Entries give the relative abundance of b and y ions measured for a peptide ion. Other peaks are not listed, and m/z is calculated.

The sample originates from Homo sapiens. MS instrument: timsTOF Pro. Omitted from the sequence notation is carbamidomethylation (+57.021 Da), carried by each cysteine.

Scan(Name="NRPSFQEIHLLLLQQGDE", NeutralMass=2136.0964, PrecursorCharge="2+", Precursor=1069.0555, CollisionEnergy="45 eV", peak_list={271.1513: (76, "b2"), 448.1674: (29, "y4"), 455.2361: (100, "b4"), 576.2260: (27, "y5"), 602.3045: (82, "b5"), 689.3101: (67, "y6"), 802.3941: (16, "y7"), 859.4057: (38, "b7"), 915.4782: (84, "y8"), 972.4897: (27, "b8"), 1028.5623: (61, "y9"), 1165.6212: (13, "y10"), 1222.6327: (13, "b10"), 1335.7168: (42, "b11"), 1448.8009: (15, "b12")})

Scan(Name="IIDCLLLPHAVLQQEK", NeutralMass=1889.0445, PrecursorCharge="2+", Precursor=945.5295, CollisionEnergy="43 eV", peak_list={342.2024: (46, "b3"), 404.2140: (73, "y3"), 502.2330: (100, "b4"), 532.2726: (35, "y4"), 615.3171: (72, "b5"), 645.3566: (23, "y5"), 728.4011: (73, "b6"), 744.4250: (53, "y6"), 815.4622: (47, "y7"), 841.4852: (47, "b7"), 952.5211: (38, "y8"), 1049.5739: (47, "y9"), 1162.6578: (38, "y10"), 1275.7419: (43, "y11"), 1663.8835: (34, "y14")})

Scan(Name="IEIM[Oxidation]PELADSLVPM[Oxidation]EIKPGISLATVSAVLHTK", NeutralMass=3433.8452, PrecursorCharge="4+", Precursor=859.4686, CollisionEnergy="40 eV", peak_list={243.1339: (30, "b2"), 248.1605: (6, "y2"), 356.2180: (59, "b3"), 378.2242: (36, "y7²⁺"), 385.2194: (40, "y3"), 427.7584: (36, "y8²⁺"), 478.2822: (32, "y9²⁺"), 498.3035: (31, "y4"), 503.2534: (39, "b4"), 513.8007: (75, "y10²⁺"), 597.3719: (100, "y5"), 600.3062: (19, "b5"), 668.4090: (32, "y6"), 729.3488: (6, "b6"), 747.4379: (75, "y15²⁺"), 755.4410: (51, "y7"), 811.4854: (52, "y16²⁺"), 842.4328: (55, "b7"), 854.5094: (28, "y8"), 868.0275: (42, "y17²⁺"), 913.4699: (33, "b8"), 932.5488: (24, "y18²⁺"), 955.5571: (25, "y9"), 1006.0665: (6, "y19²⁺"), 1026.5942: (24, "y10"), 1028.4968: (6, "b9"), 1048.5364: (34, "b19²⁺"), 1054.5928: (42, "y20²⁺"), 1104.1271: (41, "y21²⁺"), 1115.5289: (25, "b10"), 1139.6783: (12, "y11"), 1148.5944: (12, "b21²⁺"), 1160.6691: (51, "y22²⁺"), 1204.1851: (6, "y23²⁺"), 1226.7103: (70, "y12"), 1228.6129: (32, "b11"), 1240.6550: (30, "b23²⁺"), 1261.6986: (15, "y24²⁺"), 1327.6814: (14, "b12"), 1340.7130: (20, "b25²⁺"), 1493.8687: (19, "y15")})

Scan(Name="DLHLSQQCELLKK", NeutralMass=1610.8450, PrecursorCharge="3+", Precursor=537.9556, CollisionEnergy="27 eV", peak_list={275.2078: (60, "y2"), 347.6796: (48, "b6²⁺"), 366.1772: (100, "b3"), 388.2918: (59, "y3"), 479.2613: (67, "b4"), 491.7242: (31, "b8²⁺"), 501.3759: (37, "y4"), 566.2933: (35, "b5"), 567.3028: (47, "y9²⁺"), 623.8448: (38, "y10²⁺"), 630.4185: (78, "y5"), 692.3743: (44, "y11²⁺"), 694.3519: (55, "b6"), 790.4492: (62, "y6"), 822.4105: (18, "b7"), 918.5077: (18, "y7"), 1111.4836: (18, "b9"), 1133.5983: (46, "y9"), 1224.5677: (35, "b10")})

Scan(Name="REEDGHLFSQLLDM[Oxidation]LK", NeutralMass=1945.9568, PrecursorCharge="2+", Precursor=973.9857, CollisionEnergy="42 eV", peak_list={260.1969: (79, "y2"), 286.1510: (51, "b2"), 407.2323: (45, "y3"), 522.2592: (54, "y4"), 530.2205: (45, "b4"), 587.2420: (62, "b5"), 837.3849: (57, "b7"), 963.5179: (40, "y8"), 984.4534: (100, "b8"), 1071.4854: (23, "b9"), 1110.5863: (12, "y9"), 1687.7744: (23, "b14")})